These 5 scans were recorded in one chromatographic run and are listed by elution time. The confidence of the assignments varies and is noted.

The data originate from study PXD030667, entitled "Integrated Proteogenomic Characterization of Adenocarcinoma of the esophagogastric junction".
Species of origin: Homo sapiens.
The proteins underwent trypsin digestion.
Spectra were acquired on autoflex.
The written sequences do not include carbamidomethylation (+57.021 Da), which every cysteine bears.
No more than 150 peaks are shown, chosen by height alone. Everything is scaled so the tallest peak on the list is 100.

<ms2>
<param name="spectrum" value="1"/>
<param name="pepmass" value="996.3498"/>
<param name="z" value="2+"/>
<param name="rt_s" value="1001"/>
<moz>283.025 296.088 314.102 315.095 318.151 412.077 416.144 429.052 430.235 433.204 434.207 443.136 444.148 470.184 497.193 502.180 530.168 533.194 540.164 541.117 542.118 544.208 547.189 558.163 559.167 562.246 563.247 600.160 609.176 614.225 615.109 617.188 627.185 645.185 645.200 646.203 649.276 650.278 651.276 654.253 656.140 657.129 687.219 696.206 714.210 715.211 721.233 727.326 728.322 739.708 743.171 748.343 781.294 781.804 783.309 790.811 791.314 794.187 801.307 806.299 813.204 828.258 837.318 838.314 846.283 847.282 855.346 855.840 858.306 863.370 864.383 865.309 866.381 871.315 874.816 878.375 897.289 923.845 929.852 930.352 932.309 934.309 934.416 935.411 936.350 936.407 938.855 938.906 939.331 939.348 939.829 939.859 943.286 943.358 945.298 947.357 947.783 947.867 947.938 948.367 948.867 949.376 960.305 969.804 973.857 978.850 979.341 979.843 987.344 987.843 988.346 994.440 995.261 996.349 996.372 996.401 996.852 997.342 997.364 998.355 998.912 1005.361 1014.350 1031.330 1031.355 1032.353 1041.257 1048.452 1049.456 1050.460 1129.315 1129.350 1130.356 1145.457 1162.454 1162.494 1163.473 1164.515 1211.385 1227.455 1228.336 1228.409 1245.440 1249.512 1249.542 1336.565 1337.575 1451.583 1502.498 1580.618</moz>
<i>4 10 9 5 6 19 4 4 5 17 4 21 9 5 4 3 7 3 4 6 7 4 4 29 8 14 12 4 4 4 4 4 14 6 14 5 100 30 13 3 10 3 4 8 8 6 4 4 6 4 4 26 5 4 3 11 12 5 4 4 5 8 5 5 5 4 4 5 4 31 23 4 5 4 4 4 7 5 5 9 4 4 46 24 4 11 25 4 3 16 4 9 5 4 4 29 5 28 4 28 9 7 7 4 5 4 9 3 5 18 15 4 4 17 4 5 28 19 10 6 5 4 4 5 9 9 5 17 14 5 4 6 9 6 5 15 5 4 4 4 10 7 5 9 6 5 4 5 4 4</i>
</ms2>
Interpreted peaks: [(649.28, "y5"), (934.42, "y8"), (1048.45, "y10"), (1163.47, "y11"), (837.32, "y15^2"), (1145.46, "y11-H2O"), (987.34, "precursor-H2O^2"), (987.84, "precursor-NH3^2"), (996.37, "precursor^2"), (650.28, "y5 iso1"), (651.28, "y5 iso2"), (935.41, "y8 iso1"), (936.41, "y8 iso2"), (988.35, "precursor-NH3^2 iso1"), (1049.46, "y10 iso1"), (1050.46, "y10 iso2")]
Sequence: ASCAEET(+79.97)DGGVEGEEEDK
Probability correct: 50%
Not ruled out: AS(+79.97)CAEETDGGVEGEEEDK, 40%
Source protein: Isoform 10 of Fragile X messenger ribonucleoprotein 1 (FMR1, Q06787-10)
Position in protein: 434-451
Protein's organism: Homo sapiens

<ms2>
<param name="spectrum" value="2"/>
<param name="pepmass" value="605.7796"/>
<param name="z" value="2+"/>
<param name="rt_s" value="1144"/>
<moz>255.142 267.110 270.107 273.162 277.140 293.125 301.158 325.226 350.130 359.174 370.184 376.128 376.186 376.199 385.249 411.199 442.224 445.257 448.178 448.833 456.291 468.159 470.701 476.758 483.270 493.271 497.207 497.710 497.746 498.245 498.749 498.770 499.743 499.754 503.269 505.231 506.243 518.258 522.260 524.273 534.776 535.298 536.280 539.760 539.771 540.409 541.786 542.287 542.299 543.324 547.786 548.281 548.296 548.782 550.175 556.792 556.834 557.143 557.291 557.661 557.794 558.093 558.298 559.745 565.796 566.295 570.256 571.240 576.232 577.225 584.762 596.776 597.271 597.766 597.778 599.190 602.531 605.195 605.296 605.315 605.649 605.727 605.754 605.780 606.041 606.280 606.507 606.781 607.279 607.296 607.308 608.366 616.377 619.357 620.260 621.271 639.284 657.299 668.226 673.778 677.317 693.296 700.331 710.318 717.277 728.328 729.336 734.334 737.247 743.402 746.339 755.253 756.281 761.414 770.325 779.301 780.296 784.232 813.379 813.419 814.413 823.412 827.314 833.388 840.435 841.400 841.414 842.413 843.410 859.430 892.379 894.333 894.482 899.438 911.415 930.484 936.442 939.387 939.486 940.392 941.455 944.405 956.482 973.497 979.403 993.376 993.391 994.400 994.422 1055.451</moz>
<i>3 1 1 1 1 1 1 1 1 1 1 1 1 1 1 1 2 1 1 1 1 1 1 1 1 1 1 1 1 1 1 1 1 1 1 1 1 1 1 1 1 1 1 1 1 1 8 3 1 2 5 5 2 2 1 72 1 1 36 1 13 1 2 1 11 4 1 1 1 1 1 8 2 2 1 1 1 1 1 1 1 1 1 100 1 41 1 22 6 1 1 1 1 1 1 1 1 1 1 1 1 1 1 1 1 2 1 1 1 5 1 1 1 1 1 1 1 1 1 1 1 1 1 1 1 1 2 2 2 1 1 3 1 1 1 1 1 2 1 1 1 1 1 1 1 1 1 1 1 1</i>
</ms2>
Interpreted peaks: [(456.29, "y4"), (543.32, "y5"), (743.40, "y7"), (301.16, "b3"), (468.16, "b4"), (939.39, "b9"), (255.14, "y2-NH3"), (956.48, "y10-H3PO4"), (370.18, "b4-H3PO4"), (570.26, "b6-H3PO4"), (657.30, "b7-H3PO4"), (728.33, "b8-H3PO4"), (841.41, "b9-H3PO4"), (556.79, "precursor-H3PO4^2"), (596.78, "precursor-H2O^2"), (605.78, "precursor^2"), (557.29, "precursor-H3PO4^2 iso1"), (557.79, "precursor-H3PO4^2 iso2"), (558.30, "precursor-H3PO4^2 iso3"), (606.28, "precursor^2 iso1"), (606.78, "precursor^2 iso2"), (607.28, "precursor^2 iso3"), (729.34, "b8-H3PO4 iso1"), (940.39, "b9 iso1")]
Sequence: RGSS(+79.97)AESALPR
Probability correct: 90%
Not ruled out: RGS(+79.97)SAESALPR, 10%
Mods: phosphorylation on S4
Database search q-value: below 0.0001
Source protein: Striated muscle preferentially expressed protein kinase (SPEG, Q15772)
Position in protein: 2012-2022
Protein's organism: Homo sapiens
Stretches of unproven order: R1-S3, A5-E6, A8-L9, P10-R11

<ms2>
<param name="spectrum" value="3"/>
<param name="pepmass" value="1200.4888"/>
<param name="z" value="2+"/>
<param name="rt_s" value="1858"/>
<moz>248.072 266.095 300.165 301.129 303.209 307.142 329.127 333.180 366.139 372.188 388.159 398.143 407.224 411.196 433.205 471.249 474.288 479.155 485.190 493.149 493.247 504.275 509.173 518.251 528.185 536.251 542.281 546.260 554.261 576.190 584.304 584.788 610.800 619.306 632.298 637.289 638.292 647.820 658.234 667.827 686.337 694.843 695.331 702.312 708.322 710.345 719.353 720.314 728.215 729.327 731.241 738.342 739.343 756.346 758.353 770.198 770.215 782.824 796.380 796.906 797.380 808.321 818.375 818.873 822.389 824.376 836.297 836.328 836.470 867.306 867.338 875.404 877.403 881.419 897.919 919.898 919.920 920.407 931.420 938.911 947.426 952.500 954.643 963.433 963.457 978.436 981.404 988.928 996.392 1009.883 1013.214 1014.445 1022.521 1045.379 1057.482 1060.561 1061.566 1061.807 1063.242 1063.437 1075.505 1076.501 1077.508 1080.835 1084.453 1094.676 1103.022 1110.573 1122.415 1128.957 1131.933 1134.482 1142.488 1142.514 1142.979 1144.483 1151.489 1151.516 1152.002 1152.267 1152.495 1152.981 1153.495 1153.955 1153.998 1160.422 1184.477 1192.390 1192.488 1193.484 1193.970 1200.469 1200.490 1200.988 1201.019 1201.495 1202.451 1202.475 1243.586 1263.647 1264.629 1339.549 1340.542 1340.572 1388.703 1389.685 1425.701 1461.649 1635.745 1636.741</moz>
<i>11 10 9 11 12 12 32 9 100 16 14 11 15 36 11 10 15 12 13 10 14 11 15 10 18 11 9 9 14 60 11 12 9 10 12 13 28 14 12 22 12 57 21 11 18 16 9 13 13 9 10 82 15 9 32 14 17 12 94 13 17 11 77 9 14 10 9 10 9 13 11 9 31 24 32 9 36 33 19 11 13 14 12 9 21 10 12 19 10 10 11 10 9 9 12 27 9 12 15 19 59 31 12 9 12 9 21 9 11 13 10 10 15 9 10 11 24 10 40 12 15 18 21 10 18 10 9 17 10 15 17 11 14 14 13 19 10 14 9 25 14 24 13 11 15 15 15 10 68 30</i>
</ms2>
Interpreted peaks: [(407.22, "y3"), (824.38, "y8"), (978.44, "y10"), (1075.51, "y11"), (1339.55, "y13"), (782.82, "y15^2"), (509.17, "b5"), (836.33, "b8"), (518.25, "y4-H2O"), (1057.48, "y11-H2O"), (1063.44, "y20-H2O^2"), (411.20, "b5-H3PO4"), (637.29, "b7-H3PO4"), (738.34, "b8-H3PO4"), (963.46, "b10-H3PO4"), (808.32, "a8"), (1151.52, "precursor-H3PO4^2"), (1200.49, "precursor^2"), (739.34, "b8-H3PO4 iso1"), (1076.50, "y11 iso1"), (1077.51, "y11 iso2"), (1200.99, "precursor^2 iso1"), (1201.50, "precursor^2 iso2"), (1340.54, "y13 iso1")]
Sequence: GQAAT(+79.97)PETPQPS(+79.97)PPGGSGSEPYK
Probability correct: 85%
Not ruled out: none found
Mods: phosphorylation on T5 and phosphorylation on S12
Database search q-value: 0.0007
Source protein: Hepatocyte nuclear factor 4-alpha (HNF4A, P41235)
Position in protein: 425-447
Protein's organism: Homo sapiens
Stretches of unproven order: G1-T5, P6-T8, P9-Q10, P11-S12, P14-G15, G16-E20, P21-K23

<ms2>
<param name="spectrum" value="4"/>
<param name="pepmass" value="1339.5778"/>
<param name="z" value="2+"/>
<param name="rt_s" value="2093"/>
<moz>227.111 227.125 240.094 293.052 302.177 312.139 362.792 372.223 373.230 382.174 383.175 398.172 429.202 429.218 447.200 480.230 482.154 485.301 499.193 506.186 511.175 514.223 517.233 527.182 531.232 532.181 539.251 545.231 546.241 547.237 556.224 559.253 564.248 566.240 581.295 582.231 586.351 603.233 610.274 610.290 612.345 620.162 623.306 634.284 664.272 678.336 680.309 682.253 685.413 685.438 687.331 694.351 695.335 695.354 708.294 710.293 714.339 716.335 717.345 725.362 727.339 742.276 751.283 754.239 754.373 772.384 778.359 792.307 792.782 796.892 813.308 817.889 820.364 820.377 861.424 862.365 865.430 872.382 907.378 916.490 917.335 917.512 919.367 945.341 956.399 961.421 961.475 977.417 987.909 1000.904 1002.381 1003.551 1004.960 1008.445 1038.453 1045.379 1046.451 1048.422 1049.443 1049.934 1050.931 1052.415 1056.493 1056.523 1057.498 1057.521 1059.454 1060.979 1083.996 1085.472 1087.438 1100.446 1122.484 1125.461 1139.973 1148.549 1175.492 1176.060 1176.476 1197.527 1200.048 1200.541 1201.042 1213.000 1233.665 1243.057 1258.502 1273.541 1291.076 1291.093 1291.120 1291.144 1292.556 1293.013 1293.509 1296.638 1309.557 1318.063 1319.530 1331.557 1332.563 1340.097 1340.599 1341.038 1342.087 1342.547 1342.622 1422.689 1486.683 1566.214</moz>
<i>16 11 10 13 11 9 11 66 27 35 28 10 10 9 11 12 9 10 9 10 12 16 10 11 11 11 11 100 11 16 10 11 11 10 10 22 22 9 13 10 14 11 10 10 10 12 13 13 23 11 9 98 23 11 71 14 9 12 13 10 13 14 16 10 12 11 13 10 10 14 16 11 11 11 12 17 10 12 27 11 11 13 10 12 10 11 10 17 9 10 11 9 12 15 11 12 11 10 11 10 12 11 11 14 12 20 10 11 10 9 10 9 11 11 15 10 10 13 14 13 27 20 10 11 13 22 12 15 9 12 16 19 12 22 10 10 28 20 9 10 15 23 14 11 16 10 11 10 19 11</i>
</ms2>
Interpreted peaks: [(372.22, "y3"), (485.30, "y4"), (586.35, "y5"), (685.41, "y6"), (916.49, "y9"), (1486.68, "y15"), (727.34, "b8"), (977.42, "b10"), (1056.49, "y23-H3PO4^2"), (539.25, "b6-NH3"), (710.29, "b8-NH3"), (872.38, "b9-H2O"), (1046.45, "b11-H2O"), (1175.49, "b13-NH3")]
Sequence: LSPGNSGNYSSGASSASAS(+79.97)GSSVTIPQK
Probability correct: 40%
Not ruled out: LSPGNSGNYSSGASSAS(+79.97)ASGSSVTIPQK, 30%; LSPGNSGNYSSGASSASASGSS(+79.97)VTIPQK, 5%; LSPGNSGNYSSGASSASASGS(+79.97)SVTIPQK, 5%
Source protein: AF4/FMR2 family member 4 (AFF4, Q9UHB7)
Position in protein: 1061-1088
Protein's organism: Homo sapiens

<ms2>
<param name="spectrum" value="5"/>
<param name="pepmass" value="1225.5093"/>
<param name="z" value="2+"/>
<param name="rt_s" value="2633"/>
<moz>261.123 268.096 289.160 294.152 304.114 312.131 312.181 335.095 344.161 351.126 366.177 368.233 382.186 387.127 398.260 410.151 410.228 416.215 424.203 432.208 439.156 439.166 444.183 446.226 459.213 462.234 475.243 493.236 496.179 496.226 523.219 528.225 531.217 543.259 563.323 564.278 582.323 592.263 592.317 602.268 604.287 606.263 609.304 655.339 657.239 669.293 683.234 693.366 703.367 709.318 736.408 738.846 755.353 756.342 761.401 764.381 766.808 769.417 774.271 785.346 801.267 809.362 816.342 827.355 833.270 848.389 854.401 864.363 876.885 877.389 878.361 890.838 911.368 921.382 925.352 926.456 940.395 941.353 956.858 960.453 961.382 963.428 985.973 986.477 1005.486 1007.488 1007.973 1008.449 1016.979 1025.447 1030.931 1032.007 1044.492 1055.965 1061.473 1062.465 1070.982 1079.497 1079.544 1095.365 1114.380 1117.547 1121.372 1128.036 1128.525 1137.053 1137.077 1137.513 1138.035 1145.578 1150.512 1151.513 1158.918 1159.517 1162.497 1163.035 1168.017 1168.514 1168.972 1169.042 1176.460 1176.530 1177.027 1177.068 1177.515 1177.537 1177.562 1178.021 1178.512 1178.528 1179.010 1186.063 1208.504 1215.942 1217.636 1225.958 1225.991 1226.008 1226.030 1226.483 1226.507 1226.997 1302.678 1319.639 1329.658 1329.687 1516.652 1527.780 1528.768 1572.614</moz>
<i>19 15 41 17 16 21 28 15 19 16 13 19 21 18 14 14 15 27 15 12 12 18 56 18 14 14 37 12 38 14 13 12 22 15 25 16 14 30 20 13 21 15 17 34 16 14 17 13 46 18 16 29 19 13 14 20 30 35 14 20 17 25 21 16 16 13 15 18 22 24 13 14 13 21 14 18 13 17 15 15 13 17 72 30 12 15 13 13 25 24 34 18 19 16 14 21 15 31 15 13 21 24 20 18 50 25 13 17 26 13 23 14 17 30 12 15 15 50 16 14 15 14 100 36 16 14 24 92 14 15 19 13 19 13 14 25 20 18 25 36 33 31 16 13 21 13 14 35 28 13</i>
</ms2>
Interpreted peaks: [(289.16, "y2"), (1329.66, "y12"), (1070.98, "y19^2"), (439.17, "b4"), (496.18, "b5"), (1121.37, "b10"), (1062.47, "y19-NH3^2"), (1079.50, "y20-H3PO4^2"), (1176.53, "precursor-H3PO4^2")]
Sequence: GHDEGSS(+79.97)LEEPLIESSEVADNR
Probability correct: 50%
Not ruled out: GHDEGS(+79.97)SLEEPLIESSEVADNR, 35%
Source protein: Zinc finger protein Helios (IKZF2, Q9UKS7)
Position in protein: 73-94
Protein's organism: Homo sapiens